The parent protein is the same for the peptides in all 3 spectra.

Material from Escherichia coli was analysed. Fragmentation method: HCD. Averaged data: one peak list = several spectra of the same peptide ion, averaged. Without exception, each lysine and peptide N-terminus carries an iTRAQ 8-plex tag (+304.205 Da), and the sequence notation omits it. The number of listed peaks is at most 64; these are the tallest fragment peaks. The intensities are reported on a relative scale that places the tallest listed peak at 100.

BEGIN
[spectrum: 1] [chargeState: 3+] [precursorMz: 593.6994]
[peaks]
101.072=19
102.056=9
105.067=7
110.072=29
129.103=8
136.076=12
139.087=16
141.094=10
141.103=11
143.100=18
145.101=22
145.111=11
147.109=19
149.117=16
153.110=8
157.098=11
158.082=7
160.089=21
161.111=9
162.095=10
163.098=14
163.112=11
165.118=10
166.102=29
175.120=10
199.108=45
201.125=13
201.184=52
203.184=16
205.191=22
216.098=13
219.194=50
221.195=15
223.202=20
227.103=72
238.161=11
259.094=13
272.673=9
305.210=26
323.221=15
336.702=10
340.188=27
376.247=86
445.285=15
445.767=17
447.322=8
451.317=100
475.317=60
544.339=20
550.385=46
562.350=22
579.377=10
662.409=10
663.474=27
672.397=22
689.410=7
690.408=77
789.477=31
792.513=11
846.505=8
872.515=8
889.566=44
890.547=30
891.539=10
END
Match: AVSQVTPELVK (0.99)
Ions assigned:
451.317: y1+
376.247: b1+
690.408: b4+
227.103: PE internal
475.317: b2+
550.385: y2+
199.108: TP internal
889.566: y5+
789.477: b5+
340.188: PEL internal
663.474: y3+
305.210: intact tag
562.350: b3+
672.397: b4-H2O+
544.339: b3-H2O+
101.072: immonium Q
445.285: y5++
201.125: VT internal
216.098: SQ internal
792.513: y4+
662.409: a4+
102.056: immonium E
872.515: b6-H2O+
447.322: a2+

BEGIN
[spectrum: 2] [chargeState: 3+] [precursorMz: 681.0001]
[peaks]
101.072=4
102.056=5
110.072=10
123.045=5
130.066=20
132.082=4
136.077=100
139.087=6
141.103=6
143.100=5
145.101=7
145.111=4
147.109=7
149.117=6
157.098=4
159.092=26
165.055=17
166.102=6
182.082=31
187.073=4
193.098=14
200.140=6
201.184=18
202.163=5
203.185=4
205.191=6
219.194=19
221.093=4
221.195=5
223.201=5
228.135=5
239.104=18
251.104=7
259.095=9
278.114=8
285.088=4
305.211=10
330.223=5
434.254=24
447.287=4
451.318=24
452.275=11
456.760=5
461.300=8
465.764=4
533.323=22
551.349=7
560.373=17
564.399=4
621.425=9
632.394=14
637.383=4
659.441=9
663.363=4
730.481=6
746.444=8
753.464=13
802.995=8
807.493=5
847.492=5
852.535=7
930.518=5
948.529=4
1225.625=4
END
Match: EVVNTTYNLWDYGY (0.99)
Ions assigned:
136.077: immonium Y
182.082: y1+
159.092: immonium W
434.254: b1+
533.323: b2+
239.104: y2+
632.394: b3+
305.211: intact tag
746.444: b4+
102.056: immonium E
930.518: b6-H2O+
847.492: b5+
948.529: b6+
1225.625: b8+
221.093: y2-H2O+

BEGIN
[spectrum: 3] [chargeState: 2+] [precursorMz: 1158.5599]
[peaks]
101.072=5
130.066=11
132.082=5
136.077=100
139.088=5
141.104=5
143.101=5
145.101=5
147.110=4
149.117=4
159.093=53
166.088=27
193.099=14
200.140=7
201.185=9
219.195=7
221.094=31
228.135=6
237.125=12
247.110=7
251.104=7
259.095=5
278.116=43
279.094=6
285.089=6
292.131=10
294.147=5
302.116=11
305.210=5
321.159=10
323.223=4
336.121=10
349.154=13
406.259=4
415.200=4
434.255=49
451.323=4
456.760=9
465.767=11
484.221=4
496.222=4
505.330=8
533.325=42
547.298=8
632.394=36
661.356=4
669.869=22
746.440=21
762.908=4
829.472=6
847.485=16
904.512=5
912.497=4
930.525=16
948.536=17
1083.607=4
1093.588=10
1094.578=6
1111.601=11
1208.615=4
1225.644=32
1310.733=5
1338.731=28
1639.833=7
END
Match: EVVNTTYNLWDYGYGAF (0.99)
Ions assigned:
136.077: immonium Y
159.093: immonium W
434.255: b1+
278.116: YN internal
533.325: b2+
632.394: b3+
1225.644: b8+
221.094: YG internal
1338.731: b9+
166.088: y1+
746.440: b4+
948.536: b6+
847.485: b5+
930.525: b6-H2O+
193.099: YG-CO internal
349.154: GYGA internal
237.125: y2+
1111.601: b7+
302.116: WD internal
292.131: YGA internal
336.121: DYG internal
1093.588: b7-H2O+
505.330: a2+
200.140: NL-CO internal
1639.833: b11+
251.104: DY-CO internal
228.135: NL internal
829.472: b5-H2O+
1094.578: b7-NH3+
279.094: DY internal
305.210: intact tag
294.147: y3+
1310.733: a9+
1208.615: b8-NH3+
1083.607: a7+
415.200: LWD internal
406.259: a1+

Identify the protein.
Outer membrane protein Slp (slp, P37194).

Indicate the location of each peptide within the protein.
EVVNTTYNLWDYGY (148-161), EVVNTTYNLWDYGYGAF (148-164), AVSQVTPELVK (178-188).

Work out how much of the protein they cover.
Coverage 15% (28/188 residues).